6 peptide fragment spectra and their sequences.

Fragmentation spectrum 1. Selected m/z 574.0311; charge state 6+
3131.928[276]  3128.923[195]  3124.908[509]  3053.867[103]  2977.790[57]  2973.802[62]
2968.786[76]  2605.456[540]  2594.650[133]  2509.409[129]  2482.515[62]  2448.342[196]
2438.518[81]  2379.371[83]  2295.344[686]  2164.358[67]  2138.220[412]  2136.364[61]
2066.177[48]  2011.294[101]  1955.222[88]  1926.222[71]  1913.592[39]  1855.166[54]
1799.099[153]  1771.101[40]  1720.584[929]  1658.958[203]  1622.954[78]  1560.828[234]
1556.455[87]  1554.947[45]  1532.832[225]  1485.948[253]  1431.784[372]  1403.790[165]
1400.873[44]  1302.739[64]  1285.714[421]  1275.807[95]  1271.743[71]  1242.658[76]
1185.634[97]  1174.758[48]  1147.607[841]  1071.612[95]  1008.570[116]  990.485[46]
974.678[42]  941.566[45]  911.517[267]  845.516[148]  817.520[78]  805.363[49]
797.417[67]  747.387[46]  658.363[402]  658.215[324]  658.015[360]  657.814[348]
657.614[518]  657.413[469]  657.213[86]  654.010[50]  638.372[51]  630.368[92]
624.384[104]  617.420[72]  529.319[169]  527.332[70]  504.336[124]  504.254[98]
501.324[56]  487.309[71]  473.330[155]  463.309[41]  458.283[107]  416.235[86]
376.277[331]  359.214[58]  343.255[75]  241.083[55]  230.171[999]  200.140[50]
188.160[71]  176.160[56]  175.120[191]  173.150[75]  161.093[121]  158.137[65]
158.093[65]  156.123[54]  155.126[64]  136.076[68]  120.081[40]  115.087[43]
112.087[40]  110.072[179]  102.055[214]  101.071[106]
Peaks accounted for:
| m/z | ion |
|---|---|
| 376.28 | y1 |
| 504.34 | y2 |
| 617.42 | y3 |
| 974.68 | y4 |
| 1174.76 | y6 |
| 1275.81 | y7 |
| 1485.95 | y9 |
| 2011.29 | y12 |
| 2594.65 | y15 |
| 359.21 | b1 |
| 845.52 | b3 |
| 1071.61 | b5 |
| 2164.36 | b11 |
| 487.31 | y2-NH3 |
| 817.52 | a3 |
| 2136.36 | a11 |
| 101.07 | immonium Q |
| 102.06 | immonium E |
| 230.17 | intact tag |
Ranked matches:
1. (tmt)-EK(tmt)EPEK(tmt)PAK(tmt)PLTAEK(tmt)LQK(tmt) 0.90
Matched intensity: 19%
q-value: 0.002
Order taken from the database: K2-E3, P4-E5, P7-K9, P10-L11, A13-E14

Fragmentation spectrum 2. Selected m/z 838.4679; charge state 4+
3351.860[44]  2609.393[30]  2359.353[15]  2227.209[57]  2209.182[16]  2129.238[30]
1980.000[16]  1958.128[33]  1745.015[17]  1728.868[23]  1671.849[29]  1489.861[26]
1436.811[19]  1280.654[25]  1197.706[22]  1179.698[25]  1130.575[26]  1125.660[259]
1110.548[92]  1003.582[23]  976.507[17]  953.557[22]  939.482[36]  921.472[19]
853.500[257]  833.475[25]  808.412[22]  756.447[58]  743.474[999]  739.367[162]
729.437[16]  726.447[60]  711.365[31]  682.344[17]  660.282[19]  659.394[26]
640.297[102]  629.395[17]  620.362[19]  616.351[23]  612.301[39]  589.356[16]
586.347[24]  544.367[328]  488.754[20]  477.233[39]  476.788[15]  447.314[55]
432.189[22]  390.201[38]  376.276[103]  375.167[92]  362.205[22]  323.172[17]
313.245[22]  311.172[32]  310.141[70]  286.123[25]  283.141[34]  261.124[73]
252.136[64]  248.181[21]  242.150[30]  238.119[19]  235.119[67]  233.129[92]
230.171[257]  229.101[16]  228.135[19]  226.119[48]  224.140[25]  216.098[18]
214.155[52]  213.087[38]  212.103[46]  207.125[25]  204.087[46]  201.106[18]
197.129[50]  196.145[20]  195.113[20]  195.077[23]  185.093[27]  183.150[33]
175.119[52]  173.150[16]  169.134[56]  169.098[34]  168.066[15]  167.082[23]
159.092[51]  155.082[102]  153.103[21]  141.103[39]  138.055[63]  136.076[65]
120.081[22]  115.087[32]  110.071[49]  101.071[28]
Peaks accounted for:
| m/z | ion |
|---|---|
| 175.12 | y1 |
| 743.47 | y4 |
| 1125.66 | y8 |
| 1745.02 | y11 |
| 1958.13 | y13 |
| 390.20 | b1 |
| 477.23 | b2 |
| 640.30 | b3 |
| 739.37 | b4 |
| 939.48 | b6 |
| 1110.55 | b8 |
| 1280.65 | b10 |
| 629.40 | y3-NH3 |
| 726.45 | y4-NH3 |
| 921.47 | b6-H2O |
| 2209.18 | b16-NH3 |
| 362.21 | a1 |
| 612.30 | a3 |
| 228.14 | internal GLG |
| 620.36 | internal FK(tmt)D |
| 120.08 | immonium F |
| 136.08 | immonium Y |
| 230.17 | intact tag |
Ranked matches:
1. (tmt)-C(cam)SYVVTNGLGINVFK(tmt)DPVADPNK(tmt)R 0.99
Matched intensity: 43%
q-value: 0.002
Order taken from the database: V5-T6, N7-G8, L9-G10, N12-V13, F14-D16, P17-D20, P21-K23

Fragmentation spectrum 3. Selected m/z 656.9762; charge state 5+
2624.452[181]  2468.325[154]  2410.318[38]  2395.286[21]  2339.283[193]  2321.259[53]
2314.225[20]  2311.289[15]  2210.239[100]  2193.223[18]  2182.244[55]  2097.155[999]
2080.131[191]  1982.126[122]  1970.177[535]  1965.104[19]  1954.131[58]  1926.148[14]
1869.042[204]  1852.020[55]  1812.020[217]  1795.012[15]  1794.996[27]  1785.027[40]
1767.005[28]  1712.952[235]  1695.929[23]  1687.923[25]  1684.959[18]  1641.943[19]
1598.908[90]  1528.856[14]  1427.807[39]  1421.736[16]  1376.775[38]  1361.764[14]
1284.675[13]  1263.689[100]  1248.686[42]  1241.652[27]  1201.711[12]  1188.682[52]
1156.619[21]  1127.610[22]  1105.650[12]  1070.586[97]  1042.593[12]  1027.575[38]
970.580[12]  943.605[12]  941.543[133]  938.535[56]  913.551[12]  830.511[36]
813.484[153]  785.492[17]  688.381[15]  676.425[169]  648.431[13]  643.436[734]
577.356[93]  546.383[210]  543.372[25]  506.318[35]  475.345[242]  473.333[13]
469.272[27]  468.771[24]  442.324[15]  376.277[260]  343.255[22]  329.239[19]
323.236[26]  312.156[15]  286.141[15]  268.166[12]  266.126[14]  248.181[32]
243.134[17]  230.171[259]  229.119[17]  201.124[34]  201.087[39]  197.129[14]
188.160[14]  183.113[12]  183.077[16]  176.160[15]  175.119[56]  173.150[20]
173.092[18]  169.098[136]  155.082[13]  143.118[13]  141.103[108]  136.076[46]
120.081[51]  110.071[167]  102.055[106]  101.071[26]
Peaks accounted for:
| m/z | ion |
|---|---|
| 376.28 | y1 |
| 475.35 | y2 |
| 546.38 | y3 |
| 643.44 | y4 |
| 343.26 | b1 |
| 506.32 | b2 |
| 577.36 | b3 |
| 676.43 | b4 |
| 813.48 | b5 |
| 941.54 | b6 |
| 1070.59 | b7 |
| 1127.61 | b8 |
| 1241.65 | b9 |
| 1598.91 | b10 |
| 1712.95 | b11 |
| 1812.02 | b12 |
| 1869.04 | b13 |
| 1982.13 | b14 |
| 2097.16 | b15 |
| 2210.24 | b16 |
| 2339.28 | b17 |
| 2410.32 | b18 |
| 1695.93 | b11-NH3 |
| 1795.00 | b12-NH3 |
| 1852.02 | b13-NH3 |
| 1965.10 | b14-NH3 |
| 2080.13 | b15-NH3 |
| 2193.22 | b16-NH3 |
| 2321.26 | b17-H2O |
| 648.43 | a4 |
| 785.49 | a5 |
| 913.55 | a6 |
| 1042.59 | a7 |
| 1684.96 | a11 |
| 1954.13 | a14 |
| 2182.24 | a16 |
| 2311.29 | a17 |
| 141.10 | internal PA-CO |
| 169.10 | internal PA |
| 173.09 | internal EA-CO |
| 183.08 | internal EA-H2O |
| 197.13 | internal VP |
| 201.09 | internal EA |
| 201.12 | internal LD-CO |
| 229.12 | internal LD |
| 243.13 | internal IE |
| 266.13 | internal HQ |
| 268.17 | internal VPA |
| 286.14 | internal GLD |
| 101.07 | immonium Q |
| 102.06 | immonium E |
| 110.07 | immonium H |
| 136.08 | immonium Y |
| 230.17 | intact tag |
Ranked matches:
1. (tmt)-LYAVHQEGNK(tmt)NVGLDIEAEVPAVK(tmt) 0.99
Matched intensity: 75%
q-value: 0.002
Order taken from the database: E19-V20

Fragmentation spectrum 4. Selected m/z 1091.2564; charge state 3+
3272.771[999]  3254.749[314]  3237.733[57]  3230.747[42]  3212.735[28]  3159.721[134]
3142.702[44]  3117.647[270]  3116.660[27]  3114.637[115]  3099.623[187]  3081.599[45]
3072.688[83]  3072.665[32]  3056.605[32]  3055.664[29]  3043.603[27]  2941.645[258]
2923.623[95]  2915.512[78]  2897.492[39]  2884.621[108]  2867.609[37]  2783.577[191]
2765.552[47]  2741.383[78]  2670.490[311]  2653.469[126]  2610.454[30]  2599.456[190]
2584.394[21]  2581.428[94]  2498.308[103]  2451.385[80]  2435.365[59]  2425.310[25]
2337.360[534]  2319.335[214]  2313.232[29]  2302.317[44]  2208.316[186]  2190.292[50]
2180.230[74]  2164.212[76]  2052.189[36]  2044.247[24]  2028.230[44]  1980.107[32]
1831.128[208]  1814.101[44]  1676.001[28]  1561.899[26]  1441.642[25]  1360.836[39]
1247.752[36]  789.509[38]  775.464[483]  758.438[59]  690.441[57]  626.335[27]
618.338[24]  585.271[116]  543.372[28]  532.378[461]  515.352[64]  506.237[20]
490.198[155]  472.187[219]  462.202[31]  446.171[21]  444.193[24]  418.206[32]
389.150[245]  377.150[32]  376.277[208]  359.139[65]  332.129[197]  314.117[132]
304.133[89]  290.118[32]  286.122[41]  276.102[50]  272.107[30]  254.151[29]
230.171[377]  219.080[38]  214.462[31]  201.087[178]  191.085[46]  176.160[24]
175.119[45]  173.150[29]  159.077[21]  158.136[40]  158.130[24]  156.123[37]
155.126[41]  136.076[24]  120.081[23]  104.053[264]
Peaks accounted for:
| m/z | ion |
|---|---|
| 376.28 | y1 |
| 532.38 | y2 |
| 775.46 | y4 |
| 1247.75 | y6 |
| 1360.84 | y7 |
| 1831.13 | y11 |
| 2044.25 | y13 |
| 2451.39 | y16 |
| 201.09 | b2 |
| 332.13 | b3 |
| 389.15 | b4 |
| 490.20 | b5 |
| 1441.64 | b13 |
| 515.35 | y2-NH3 |
| 758.44 | y4-NH3 |
| 1814.10 | y11-NH3 |
| 2190.29 | y14-NH3 |
| 2319.34 | y15-NH3 |
| 2581.43 | y17-NH3 |
| 2765.55 | y19-NH3 |
| 2923.62 | y21-NH3 |
| 314.12 | b3-H2O |
| 472.19 | b5-H2O |
| 585.27 | b6-H2O |
| 304.13 | a3 |
| 462.20 | a5 |
| 272.11 | internal MGT-H2O |
| 276.10 | internal SMG |
| 290.12 | internal MGT |
| 377.15 | internal SMGT |
| 506.24 | internal EYGR |
| 104.05 | immonium M |
| 120.08 | immonium F |
| 136.08 | immonium Y |
| 230.17 | intact tag |
Ranked matches:
1. (ac)-ASMGTLAFDEYGRPFLIIK(tmt)DQDRK(tmt) 0.99
Matched intensity: 43%
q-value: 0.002
Order taken from the database: A1-S2, L6-F8, D9-Y11, G12-R13, P14-I17, K19-D20, Q21-D22

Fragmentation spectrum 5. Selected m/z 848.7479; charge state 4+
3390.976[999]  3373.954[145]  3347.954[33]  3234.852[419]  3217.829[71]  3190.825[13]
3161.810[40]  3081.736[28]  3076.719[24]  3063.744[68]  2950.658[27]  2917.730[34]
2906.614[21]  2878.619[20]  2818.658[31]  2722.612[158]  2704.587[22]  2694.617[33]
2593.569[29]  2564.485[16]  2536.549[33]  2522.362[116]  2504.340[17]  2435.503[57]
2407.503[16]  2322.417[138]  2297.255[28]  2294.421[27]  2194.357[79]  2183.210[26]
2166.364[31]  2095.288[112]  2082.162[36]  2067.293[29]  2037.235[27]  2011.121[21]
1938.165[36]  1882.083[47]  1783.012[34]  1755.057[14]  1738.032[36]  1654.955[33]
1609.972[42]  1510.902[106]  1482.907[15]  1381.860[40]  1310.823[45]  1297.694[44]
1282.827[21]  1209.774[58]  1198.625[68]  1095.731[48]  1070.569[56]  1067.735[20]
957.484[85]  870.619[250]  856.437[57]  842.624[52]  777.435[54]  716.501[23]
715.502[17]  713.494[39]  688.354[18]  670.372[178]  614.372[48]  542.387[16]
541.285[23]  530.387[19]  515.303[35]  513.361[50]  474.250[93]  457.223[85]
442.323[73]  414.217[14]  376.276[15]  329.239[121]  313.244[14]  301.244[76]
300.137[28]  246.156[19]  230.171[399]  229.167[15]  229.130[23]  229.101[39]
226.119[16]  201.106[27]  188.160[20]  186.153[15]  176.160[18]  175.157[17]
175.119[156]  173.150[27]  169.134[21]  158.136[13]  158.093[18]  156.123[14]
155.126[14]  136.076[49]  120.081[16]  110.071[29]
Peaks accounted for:
| m/z | ion |
|---|---|
| 175.12 | y1 |
| 246.16 | y2 |
| 474.25 | y4 |
| 670.37 | y6 |
| 856.44 | y8 |
| 957.48 | y9 |
| 1070.57 | y10 |
| 1198.63 | y11 |
| 1297.69 | y12 |
| 1654.96 | y13 |
| 1783.01 | y14 |
| 1882.08 | y15 |
| 2011.12 | y16 |
| 2082.16 | y17 |
| 2183.21 | y18 |
| 2297.26 | y19 |
| 2522.36 | y21 |
| 2950.66 | y23 |
| 3063.74 | y24 |
| 329.24 | b1 |
| 442.32 | b2 |
| 513.36 | b3 |
| 870.62 | b4 |
| 1095.73 | b6 |
| 1209.77 | b7 |
| 1310.82 | b8 |
| 1381.86 | b9 |
| 1510.90 | b10 |
| 1609.97 | b11 |
| 1738.03 | b12 |
| 2095.29 | b13 |
| 2194.36 | b14 |
| 2322.42 | b15 |
| 2435.50 | b16 |
| 2536.55 | b17 |
| 2593.57 | b18 |
| 2722.61 | b19 |
| 158.09 | y1-NH3 |
| 229.13 | y2-NH3 |
| 457.22 | y4-NH3 |
| 2504.34 | y21-H2O |
| 2704.59 | b19-H2O |
| 301.24 | a1 |
| 842.62 | a4 |
| 1067.74 | a6 |
| 1282.83 | a8 |
| 1482.91 | a10 |
| 2067.29 | a13 |
| 2166.36 | a14 |
| 2294.42 | a15 |
| 2407.50 | a16 |
| 2694.62 | a19 |
| 201.11 | internal PM-CO |
| 226.12 | internal PQ |
| 229.10 | internal PM |
| 300.14 | internal PMA |
| 542.39 | internal LAK(tmt) |
| 230.17 | intact tag |
Ranked matches:
1. (tmt)-VLAK(tmt)PQNTAEVQK(tmt)VQLTGEPVPMAR 0.99
Matched intensity: 59%
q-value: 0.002
Order taken from the database: P5-Q6, P20-V21, P22-M23

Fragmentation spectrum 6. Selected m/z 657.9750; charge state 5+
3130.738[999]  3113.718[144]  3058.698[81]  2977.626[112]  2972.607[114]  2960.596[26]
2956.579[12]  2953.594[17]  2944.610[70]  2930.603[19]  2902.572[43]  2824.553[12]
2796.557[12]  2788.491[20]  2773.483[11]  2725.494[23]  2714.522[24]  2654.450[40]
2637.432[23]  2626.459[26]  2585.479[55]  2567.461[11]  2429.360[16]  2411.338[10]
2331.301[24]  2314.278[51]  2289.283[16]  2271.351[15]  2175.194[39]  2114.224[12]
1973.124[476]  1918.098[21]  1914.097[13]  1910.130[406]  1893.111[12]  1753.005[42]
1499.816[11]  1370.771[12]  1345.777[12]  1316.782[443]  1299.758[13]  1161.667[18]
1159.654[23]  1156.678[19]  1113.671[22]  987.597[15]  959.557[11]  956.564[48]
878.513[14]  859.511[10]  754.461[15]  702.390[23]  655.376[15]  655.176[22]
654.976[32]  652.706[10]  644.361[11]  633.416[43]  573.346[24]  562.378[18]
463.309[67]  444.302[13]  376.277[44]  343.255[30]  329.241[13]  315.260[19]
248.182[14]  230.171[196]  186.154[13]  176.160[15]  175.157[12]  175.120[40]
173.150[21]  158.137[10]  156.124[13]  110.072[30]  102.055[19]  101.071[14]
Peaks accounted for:
| m/z | ion |
|---|---|
| 376.28 | y1 |
| 463.31 | y2 |
| 562.38 | y3 |
| 633.42 | y4 |
| 859.51 | y6 |
| 956.56 | y7 |
| 343.26 | b1 |
| 444.30 | b2 |
| 573.35 | b3 |
| 702.39 | b4 |
| 2567.46 | y17-NH3 |
| 2824.55 | y19-H2O |
| 315.26 | a1 |
| 101.07 | immonium Q |
| 102.06 | immonium E |
| 230.17 | intact tag |
Ranked matches:
1. (tmt)-LTEEGQEK(tmt)GK(tmt)EQERPPEAVSK(tmt) 0.90
Matched intensity: 13%
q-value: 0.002
Order taken from the database: G5-R14, P16-E17

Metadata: Species: Homo sapiens. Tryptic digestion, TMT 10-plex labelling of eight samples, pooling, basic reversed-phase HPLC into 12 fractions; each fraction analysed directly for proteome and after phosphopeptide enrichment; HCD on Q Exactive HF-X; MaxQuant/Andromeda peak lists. Enzyme used for proteolysis: trypsin. Acquisition instrument: Q Exactive HF-X. Charge deconvolution was applied to those fragments whose charge was readable.